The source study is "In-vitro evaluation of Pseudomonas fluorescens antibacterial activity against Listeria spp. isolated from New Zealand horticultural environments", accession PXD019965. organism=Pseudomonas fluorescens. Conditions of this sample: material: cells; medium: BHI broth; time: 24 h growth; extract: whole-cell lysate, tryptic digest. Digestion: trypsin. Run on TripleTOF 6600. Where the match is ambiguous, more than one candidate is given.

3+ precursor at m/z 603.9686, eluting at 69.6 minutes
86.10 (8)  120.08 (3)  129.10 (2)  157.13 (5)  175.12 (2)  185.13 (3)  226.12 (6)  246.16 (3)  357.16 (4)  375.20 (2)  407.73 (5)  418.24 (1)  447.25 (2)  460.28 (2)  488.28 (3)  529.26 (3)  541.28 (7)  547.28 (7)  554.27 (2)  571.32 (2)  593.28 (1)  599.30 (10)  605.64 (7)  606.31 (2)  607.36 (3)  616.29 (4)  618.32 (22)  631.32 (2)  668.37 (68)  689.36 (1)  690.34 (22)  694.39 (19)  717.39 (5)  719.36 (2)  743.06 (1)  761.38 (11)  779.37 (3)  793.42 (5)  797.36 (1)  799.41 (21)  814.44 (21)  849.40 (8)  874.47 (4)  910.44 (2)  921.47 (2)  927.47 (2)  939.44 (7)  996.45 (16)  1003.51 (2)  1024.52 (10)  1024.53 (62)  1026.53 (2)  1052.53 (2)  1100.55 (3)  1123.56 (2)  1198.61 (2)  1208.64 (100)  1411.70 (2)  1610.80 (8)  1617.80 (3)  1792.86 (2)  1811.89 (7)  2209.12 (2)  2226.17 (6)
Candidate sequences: {"AQGFKEGMFPVAESVGR": "firm"}
Molecular formula: C80H124N22O24S; Calculated mass: 1808.8880 Da; Explained intensity: 19%; Cleavages seen: 8 of 16; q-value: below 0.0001; Taxon: Pseudomonas fluorescens
Assignments:
- 120.08: imm. F
- 175.12: y1
- 407.73: y8^2
- 418.24: y4
- 529.26: y5-H2O
- 547.28: y5
- 618.32: y6
- 717.39: y7
- 814.44: y8
- 849.40: b8
- 996.45: b9
- 1610.80: y15
- 1617.80: b16-H2O
Probably mixed in: ALPQMPPLDAR, 2+, precursor 604.83. Ions: b2 185.13, b5 541.28, y5 571.32, y6 668.37, y7 799.41, y8 927.47, y9 1024.52